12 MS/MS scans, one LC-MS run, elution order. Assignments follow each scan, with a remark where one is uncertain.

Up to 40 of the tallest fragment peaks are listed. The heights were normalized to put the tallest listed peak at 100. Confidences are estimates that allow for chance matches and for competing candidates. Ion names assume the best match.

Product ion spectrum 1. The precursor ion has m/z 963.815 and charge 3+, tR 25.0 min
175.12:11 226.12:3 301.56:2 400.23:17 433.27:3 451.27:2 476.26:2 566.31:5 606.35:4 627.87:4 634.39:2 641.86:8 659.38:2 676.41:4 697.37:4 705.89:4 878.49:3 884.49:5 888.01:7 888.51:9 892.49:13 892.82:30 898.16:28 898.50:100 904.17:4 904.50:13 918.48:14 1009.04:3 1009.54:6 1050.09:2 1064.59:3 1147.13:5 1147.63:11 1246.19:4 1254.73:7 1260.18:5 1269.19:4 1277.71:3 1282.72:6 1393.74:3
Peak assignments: nothing assigned
Putative IDs: none found

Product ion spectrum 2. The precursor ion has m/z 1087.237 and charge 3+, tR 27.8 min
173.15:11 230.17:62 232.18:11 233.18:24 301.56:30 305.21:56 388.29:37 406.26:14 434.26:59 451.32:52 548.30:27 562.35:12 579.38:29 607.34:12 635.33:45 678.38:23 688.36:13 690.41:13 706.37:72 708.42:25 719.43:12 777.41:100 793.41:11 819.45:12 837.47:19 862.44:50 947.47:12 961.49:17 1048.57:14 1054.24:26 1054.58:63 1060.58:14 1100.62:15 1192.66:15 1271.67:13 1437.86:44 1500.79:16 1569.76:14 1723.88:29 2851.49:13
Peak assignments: 451.32 [y1]; 579.38 [y2]; 708.42 [y3]; 837.47 [y4]; 1437.86 [y7]; 719.43 [y7 2+]; 434.26 [b1]; 548.30 [b2]; 635.33 [b3]; 706.37 [b4]; 777.41 [b5]; 961.49 [b7]; 1271.67 [b10]; 562.35 [y2-NH3]; 690.41 [y3-H2O]; 819.45 [y4-H2O]; 1100.62 [y15-H3PO4 2+]; 1192.66 [y17-H3PO4 2+]; 688.36 [b4-H2O]; 1723.88 [b15-H3PO4]; 862.44 [b15-H3PO4 2+]; 406.26 [a1]; 607.34 [a3]; 678.38 [a4]; 1054.24 [prec-H3PO4 3+]; 305.21 [intact tag]; 1054.58 [prec-H3PO4 3+ iso1]
Putative IDs:
1. [+304.2071]-ENSAAPSPGRPQSAS[+79.9663]PAK[+304.2071]EEQK[+304.2071] at M+1: 0.98

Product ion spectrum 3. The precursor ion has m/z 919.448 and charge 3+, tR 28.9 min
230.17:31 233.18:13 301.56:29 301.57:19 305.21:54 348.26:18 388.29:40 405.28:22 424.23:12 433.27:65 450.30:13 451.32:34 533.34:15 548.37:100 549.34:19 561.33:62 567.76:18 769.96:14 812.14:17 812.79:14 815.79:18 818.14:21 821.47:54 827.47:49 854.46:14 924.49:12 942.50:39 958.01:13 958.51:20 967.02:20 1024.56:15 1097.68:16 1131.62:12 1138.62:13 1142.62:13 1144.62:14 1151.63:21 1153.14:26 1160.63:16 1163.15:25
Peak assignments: 451.32 [y1]; 548.37 [y2]; 433.27 [b1]; 561.33 [b2]; 1097.68 [y7-H3PO4]; 549.34 [y7-H3PO4 2+]; 769.96 [y11-H3PO4 2+]; 405.28 [a1]; 533.34 [a2]; 305.21 [intact tag]
Putative IDs:
1. [+304.2071]-QQPS[+79.9663]QS[+79.9663]PRTSPNRLS[+79.9663]PK[+304.2071]: 0.30
2. [+304.2071]-QQPSQS[+79.9663]PRTS[+79.9663]PNRLS[+79.9663]PK[+304.2071]: 0.30
3. [+304.2071]-QQPS[+79.9663]QSPRTS[+79.9663]PNRLS[+79.9663]PK[+304.2071]: 0.10
These differ only in where the modification sits.

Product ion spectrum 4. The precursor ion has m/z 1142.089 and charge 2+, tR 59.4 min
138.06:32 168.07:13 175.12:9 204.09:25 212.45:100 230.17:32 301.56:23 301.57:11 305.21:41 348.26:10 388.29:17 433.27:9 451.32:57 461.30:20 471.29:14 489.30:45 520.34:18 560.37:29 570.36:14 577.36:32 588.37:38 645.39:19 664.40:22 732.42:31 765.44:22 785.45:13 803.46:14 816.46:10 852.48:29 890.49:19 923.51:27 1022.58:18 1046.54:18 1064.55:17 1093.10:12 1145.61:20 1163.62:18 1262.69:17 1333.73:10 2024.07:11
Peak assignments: 451.32 [y1]; 489.30 [b2]; 588.37 [b3]; 645.39 [b4]; 732.42 [b5]; 803.46 [b6]; 890.49 [b7]; 1064.55 [b9]; 1163.62 [b10]; 1262.69 [b11]; 1333.73 [b12]; 520.34 [y2-H3PO4]; 577.36 [y3-H3PO4]; 664.40 [y4-H3PO4]; 765.44 [y5-H3PO4]; 852.48 [y6-H3PO4]; 923.51 [y7-H3PO4]; 1022.58 [y8-H3PO4]; 471.29 [b2-H2O]; 570.36 [b3-H2O]; 785.45 [b6-H2O]; 1046.54 [b9-H2O]; 1145.61 [b10-H2O]; 461.30 [a2]; 560.37 [a3]; 1093.10 [prec-H3PO4 2+]; 305.21 [intact tag]
Putative IDs:
1. [+304.2071]-PSVGSASSSVVASTSGS[+79.9663]K[+304.2071]: 0.98

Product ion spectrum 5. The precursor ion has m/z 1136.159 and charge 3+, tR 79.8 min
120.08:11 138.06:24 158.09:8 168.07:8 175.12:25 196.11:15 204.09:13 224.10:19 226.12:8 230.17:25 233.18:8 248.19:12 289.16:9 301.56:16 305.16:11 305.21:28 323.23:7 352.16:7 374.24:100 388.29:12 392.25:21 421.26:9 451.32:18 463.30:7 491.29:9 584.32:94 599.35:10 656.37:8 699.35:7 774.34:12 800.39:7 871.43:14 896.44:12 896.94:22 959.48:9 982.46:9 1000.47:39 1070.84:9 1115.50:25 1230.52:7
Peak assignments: 175.12 [y1]; 421.26 [y3]; 584.32 [y4]; 699.35 [y5]; 800.39 [y6]; 871.43 [y7]; 1000.47 [y8]; 1115.50 [y9]; 1230.52 [y10]; 896.44 [y12 2+]; 158.09 [y1-NH3]; 305.16 [y2-NH3]; 982.46 [y8-H2O]; 599.35 [b3-H3PO4]; 656.37 [b4-H3PO4]; 959.48 [b7-H3PO4]; 226.12 [int PQ]; 120.08 [F immonium]; 305.21 [intact tag]; 896.94 [y12 2+ iso1]
Putative IDs:
1. [+304.2071]-S[+79.9663]PQGSSESTS[+79.9663]SDK[+304.2071]EDDEATDYVFR at M+1: 0.25
2. [+304.2071]-S[+79.9663]PQGSSES[+79.9663]TSSDK[+304.2071]EDDEATDYVFR at M+1: 0.20
3. [+304.2071]-S[+79.9663]PQGSSESTSS[+79.9663]DK[+304.2071]EDDEATDYVFR at M+1: 0.20
4. [+304.2071]-S[+79.9663]PQGSSEST[+79.9663]SSDK[+304.2071]EDDEATDYVFR at M+1: 0.20
These differ only in where the modification sits.

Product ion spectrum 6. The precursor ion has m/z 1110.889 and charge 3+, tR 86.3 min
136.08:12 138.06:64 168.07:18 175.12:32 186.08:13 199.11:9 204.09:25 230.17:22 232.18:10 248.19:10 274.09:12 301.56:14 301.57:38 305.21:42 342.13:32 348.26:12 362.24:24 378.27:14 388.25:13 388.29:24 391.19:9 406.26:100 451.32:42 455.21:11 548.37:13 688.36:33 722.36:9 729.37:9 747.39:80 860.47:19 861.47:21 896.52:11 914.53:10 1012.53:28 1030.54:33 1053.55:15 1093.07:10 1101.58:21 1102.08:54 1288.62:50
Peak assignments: 175.12 [y1]; 391.19 [y3]; 688.36 [y6]; 1288.62 [y11]; 1101.58 [y17 2+]; 406.26 [b1]; 747.39 [b4]; 860.47 [b5]; 1093.07 [y17-NH3 2+]; 729.37 [b4-H2O]; 378.27 [a1]; 199.11 [int TP]; 342.13 [int PED]; 455.21 [int PEDI]; 914.53 [int PPEGTK[+304.2071]]; 305.21 [intact tag]; 861.47 [b5 iso1]; 1102.08 [y17 2+ iso1]
Putative IDs:
1. [+304.2071]-TPEDIST[+79.9663]PPEGTK[+304.2071]PC[+58.0055]LQTPVTSER at M+1: 0.70
2. [+304.2071]-TPEDIS[+79.9663]TPPEGTK[+304.2071]PC[+58.0055]LQTPVTSER at M+1: 0.15
These differ only in where the modification sits.

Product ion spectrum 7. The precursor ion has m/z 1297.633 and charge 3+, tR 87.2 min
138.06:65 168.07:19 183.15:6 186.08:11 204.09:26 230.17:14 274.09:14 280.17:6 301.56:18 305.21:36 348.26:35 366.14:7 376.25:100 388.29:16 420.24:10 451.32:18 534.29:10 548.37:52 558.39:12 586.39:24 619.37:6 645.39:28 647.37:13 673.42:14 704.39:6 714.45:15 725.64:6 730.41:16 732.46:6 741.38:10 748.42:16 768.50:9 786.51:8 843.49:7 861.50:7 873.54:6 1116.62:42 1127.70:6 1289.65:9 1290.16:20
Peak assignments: 451.32 [y1]; 548.37 [y2]; 732.46 [y4]; 376.25 [b1]; 586.39 [b3]; 673.42 [b4]; 786.51 [b5]; 873.54 [b6]; 1116.62 [b8]; 714.45 [y4-H2O]; 1127.70 [y7-H3PO4]; 768.50 [b5-H2O]; 348.26 [a1]; 558.39 [a3]; 305.21 [intact tag]
Putative IDs:
1. [+304.2071]-APISLSQDPS[+79.9663]PPLNGSTTSC[+58.0055]GPDRRT[+79.9663]PSPK[+304.2071] at M+1: 0.35
2. [+304.2071]-APISLSQDPS[+79.9663]PPLNGSTTSC[+58.0055]GPDRRTPS[+79.9663]PK[+304.2071] at M+1: 0.10
3. [+304.2071]-APISLSQDPSPPLNGS[+79.9663]TTSC[+58.0055]GPDRRT[+79.9663]PSPK[+304.2071] at M+1: 0.05
4. [+304.2071]-APISLSQDPSPPLNGSTTS[+79.9663]C[+58.0055]GPDRRT[+79.9663]PSPK[+304.2071] at M+1: 0.05
These differ only in where the modification sits.

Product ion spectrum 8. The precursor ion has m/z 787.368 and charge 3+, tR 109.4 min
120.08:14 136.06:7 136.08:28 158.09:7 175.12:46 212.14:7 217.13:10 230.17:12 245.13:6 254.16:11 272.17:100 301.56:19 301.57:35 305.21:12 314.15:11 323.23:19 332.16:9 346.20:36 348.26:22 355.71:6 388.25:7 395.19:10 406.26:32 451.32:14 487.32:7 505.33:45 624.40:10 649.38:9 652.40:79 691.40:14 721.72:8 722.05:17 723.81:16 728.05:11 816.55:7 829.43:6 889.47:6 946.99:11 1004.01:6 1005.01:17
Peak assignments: 175.12 [y1]; 272.17 [y2]; 395.19 [y6 2+]; 406.26 [b1]; 505.33 [b2]; 652.40 [b3]; 158.09 [y1-NH3]; 254.16 [y2-H2O]; 691.40 [y6-H3PO4]; 346.20 [y6-H3PO4 2+]; 487.32 [b2-H2O]; 624.40 [a3]; 217.13 [int FP-CO]; 245.13 [int FP]; 314.15 [int PFS-H2O]; 332.16 [int PFS]; 120.08 [F immonium]; 136.08 [Y immonium]; 305.21 [intact tag]
Putative IDs:
1. [+304.2071]-TVFPFSYQES[+79.9663]PPRS[+79.9663]PR at M+1: 0.75
2. [+304.2071]-TVFPFS[+79.9663]YQESPPRS[+79.9663]PR at M+1: 0.10
These differ only in where the modification sits.

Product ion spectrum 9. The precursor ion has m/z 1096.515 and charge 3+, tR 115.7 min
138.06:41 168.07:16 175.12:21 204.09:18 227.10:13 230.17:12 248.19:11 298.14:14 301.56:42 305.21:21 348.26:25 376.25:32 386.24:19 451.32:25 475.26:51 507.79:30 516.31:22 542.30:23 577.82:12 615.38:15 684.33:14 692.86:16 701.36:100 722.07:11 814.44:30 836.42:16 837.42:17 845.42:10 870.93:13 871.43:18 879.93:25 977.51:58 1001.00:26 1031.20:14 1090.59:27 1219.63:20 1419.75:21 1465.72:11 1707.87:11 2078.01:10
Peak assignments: 175.12 [y1]; 475.26 [y4]; 701.36 [y6]; 814.44 [y7]; 977.51 [y8]; 1090.59 [y9]; 1219.63 [y10]; 1419.75 [y12]; 376.25 [b1]; 684.33 [y6-NH3]; 845.42 [y15-NH3 2+]; 516.31 [b3-H3PO4]; 615.38 [b4-H3PO4]; 386.24 [b5-H3PO4 2+]; 507.79 [b7-H3PO4 2+]; 348.26 [a1]; 227.10 [int PE]; 298.14 [int PEA]; 305.21 [intact tag]
Putative IDs:
1. [+304.2071]-AAS[+79.9663]VRQN[+0.9840]S[+79.9663]ATESAESIEIYIPEAQTR at M+1: 0.70
2. [+304.2071]-AAS[+79.9663]VRQ[+0.9840]NS[+79.9663]ATESAESIEIYIPEAQTR at M+1: 0.10

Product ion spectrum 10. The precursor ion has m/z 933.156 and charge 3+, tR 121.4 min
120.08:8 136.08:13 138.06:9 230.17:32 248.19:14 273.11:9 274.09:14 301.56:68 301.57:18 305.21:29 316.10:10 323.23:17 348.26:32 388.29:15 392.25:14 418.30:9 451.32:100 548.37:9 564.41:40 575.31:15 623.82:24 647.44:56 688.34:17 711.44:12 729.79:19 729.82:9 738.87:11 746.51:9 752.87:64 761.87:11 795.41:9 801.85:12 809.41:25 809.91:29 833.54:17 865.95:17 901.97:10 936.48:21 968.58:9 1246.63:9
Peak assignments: 451.32 [y1]; 564.41 [y2]; 711.44 [y3]; 968.58 [y6]; 392.25 [b1]; 801.85 [b11 2+]; 647.44 [y3-CH4SO]; 746.51 [y4-CH4SO]; 833.54 [y5-CH4SO]; 575.31 [b3-H3PO4]; 1246.63 [b9-H3PO4]; 623.82 [b9-H3PO4 2+]; 688.34 [b10-H3PO4 2+]; 752.87 [b11-H3PO4 2+]; 809.41 [b12-H3PO4 2+]; 865.95 [b13-H3PO4 2+]; 305.21 [intact tag]; 809.91 [b12-H3PO4 2+ iso1]
Putative IDs:
1. [+304.2071]-SNS[+79.9663]GRELTDEEILASVM[+15.9949]IK[+304.2071] at M+1: 0.55
2. [+304.2071]-SNSGRELT[+79.9663]DEEILASVM[+15.9949]IK[+304.2071] at M+1: 0.20
These differ only in where the modification sits.

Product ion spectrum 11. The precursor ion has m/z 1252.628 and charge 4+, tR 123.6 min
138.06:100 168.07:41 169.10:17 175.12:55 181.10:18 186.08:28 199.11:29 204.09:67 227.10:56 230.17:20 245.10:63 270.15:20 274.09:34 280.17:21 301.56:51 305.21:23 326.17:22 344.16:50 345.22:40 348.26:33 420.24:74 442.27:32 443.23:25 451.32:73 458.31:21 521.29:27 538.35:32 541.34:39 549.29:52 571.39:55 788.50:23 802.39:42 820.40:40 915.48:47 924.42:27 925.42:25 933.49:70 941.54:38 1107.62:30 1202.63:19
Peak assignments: nothing assigned
Putative IDs: none found

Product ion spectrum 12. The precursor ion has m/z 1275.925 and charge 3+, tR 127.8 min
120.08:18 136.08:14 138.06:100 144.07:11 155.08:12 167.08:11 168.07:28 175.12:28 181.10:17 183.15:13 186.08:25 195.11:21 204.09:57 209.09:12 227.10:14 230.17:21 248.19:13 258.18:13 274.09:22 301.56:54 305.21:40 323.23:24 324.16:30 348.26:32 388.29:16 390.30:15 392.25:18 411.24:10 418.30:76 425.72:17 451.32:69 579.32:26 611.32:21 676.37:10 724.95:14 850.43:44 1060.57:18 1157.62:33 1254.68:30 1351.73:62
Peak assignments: 175.12 [y1]; 850.43 [y7]; 425.72 [y7 2+]; 1060.57 [y9]; 1157.62 [y10]; 579.32 [y10 2+]; 1254.68 [y11]; 1351.73 [y12]; 676.37 [y12 2+]; 324.16 [int PPE]; 120.08 [F immonium]; 305.21 [intact tag]
Putative IDs:
1. [+304.2071]-GS[+79.9663]SIHS[+79.9663]GPEELPT[+79.9663]PPEPAFPPPPLPPWASHR: 0.15
2. [+304.2071]-GSS[+79.9663]IHS[+79.9663]GPEELPT[+79.9663]PPEPAFPPPPLPPWASHR: 0.15
3. [+304.2071]-GS[+79.9663]S[+79.9663]IHS[+79.9663]GPEELPTPPEPAFPPPPLPPWASHR: 0.15
4. [+304.2071]-GS[+79.9663]S[+79.9663]IHSGPEELPT[+79.9663]PPEPAFPPPPLPPWASHR: 0.05
These differ only in where the modification sits.

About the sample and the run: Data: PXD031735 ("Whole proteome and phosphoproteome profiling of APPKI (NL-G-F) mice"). Species of origin: Mus musculus. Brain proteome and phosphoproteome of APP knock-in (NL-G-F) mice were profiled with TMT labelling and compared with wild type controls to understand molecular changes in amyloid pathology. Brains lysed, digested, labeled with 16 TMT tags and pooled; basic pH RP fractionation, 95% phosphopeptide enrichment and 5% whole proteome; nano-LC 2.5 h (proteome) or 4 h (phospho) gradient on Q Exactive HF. The proteins underwent trypsin digestion. Acquisition details: instrument Q Exactive HF, fragmentation HCD.